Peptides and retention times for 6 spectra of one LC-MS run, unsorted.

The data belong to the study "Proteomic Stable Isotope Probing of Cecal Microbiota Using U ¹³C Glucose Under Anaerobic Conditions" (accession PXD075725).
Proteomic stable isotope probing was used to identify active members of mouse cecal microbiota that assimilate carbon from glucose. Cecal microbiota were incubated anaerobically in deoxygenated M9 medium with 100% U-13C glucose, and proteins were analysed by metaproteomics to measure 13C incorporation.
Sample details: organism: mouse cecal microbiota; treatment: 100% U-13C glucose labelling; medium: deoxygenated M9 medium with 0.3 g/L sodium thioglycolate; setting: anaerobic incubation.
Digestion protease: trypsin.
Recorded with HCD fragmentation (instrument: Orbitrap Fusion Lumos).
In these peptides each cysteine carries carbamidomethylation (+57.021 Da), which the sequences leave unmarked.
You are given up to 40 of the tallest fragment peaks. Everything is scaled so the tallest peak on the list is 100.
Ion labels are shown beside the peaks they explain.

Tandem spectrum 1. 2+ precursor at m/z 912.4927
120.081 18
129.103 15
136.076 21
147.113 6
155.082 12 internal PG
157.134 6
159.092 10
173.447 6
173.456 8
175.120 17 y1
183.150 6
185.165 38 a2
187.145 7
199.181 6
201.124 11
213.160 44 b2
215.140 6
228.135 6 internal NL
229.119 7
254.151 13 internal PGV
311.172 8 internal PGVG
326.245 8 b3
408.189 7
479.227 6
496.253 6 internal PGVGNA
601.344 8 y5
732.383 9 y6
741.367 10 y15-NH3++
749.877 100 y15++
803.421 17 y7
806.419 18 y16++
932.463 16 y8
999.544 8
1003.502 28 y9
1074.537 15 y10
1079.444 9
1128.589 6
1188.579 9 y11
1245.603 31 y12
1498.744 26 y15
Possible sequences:
* VILPGVGNAAEAMANLQR [near certain, 99%]
Recorded at 70.0 min

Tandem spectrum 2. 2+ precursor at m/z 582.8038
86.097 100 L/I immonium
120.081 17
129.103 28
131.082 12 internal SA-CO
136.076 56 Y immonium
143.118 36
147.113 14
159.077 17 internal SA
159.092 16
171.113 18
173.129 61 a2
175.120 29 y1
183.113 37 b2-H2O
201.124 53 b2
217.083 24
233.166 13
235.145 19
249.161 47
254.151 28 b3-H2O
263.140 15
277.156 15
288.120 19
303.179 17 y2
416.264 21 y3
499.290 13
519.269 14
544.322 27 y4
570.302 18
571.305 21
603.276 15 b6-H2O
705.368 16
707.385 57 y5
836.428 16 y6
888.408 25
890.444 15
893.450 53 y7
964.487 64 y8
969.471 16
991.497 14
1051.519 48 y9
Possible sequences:
* ISAGEYQLQR [near certain, 99%]
Recorded at 21.2 min

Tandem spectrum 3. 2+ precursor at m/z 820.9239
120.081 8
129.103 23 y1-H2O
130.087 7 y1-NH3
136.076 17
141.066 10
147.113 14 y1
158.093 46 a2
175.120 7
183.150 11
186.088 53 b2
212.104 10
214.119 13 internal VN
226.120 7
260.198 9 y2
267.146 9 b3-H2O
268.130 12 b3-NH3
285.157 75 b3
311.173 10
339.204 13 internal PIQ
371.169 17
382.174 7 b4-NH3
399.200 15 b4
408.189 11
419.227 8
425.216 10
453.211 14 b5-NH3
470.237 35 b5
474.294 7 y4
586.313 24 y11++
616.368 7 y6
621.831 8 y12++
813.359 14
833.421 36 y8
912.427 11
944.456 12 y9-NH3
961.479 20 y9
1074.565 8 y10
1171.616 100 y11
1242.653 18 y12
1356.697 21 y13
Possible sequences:
* NAVNAPIQGCAADVIK [near certain, 99%]
Recorded at 36.9 min

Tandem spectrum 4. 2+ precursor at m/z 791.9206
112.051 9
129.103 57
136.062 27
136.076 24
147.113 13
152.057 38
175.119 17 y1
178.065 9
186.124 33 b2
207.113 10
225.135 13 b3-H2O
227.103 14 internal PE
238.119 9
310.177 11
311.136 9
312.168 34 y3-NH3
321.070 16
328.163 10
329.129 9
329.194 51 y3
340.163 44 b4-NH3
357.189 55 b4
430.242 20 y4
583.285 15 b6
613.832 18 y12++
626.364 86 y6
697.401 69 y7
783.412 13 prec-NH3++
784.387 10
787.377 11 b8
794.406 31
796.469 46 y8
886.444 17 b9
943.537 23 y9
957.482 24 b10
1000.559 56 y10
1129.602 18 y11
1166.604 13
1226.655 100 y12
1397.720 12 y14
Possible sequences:
* GKGNPEGFVAPVTPGR [near certain, 99%]
Recorded at 22.8 min

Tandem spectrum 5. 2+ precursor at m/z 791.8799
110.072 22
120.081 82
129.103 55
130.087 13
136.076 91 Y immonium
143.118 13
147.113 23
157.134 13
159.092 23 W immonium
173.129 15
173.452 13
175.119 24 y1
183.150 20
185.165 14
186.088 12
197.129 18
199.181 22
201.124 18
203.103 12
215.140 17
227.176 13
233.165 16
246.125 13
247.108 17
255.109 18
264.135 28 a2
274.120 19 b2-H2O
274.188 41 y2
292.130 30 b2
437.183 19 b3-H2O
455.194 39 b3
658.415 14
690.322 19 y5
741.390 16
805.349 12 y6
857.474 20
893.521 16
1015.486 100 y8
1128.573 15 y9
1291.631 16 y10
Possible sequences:
* QYYLPLDWDDVR [near certain, 99%]
Recorded at 73.4 min

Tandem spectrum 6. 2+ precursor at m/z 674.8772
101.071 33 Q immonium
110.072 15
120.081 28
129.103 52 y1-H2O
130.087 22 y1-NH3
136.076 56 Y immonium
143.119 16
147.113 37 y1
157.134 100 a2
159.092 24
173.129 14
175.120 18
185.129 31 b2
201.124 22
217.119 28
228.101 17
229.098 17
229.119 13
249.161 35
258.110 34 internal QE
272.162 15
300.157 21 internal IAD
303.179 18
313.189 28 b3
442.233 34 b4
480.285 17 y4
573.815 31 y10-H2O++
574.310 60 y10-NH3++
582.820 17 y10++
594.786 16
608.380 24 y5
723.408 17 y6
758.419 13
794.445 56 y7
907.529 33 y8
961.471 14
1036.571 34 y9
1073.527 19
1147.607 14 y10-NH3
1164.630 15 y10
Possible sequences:
* AIQEIADKYGLK [near certain, 99%]
Recorded at 32.9 min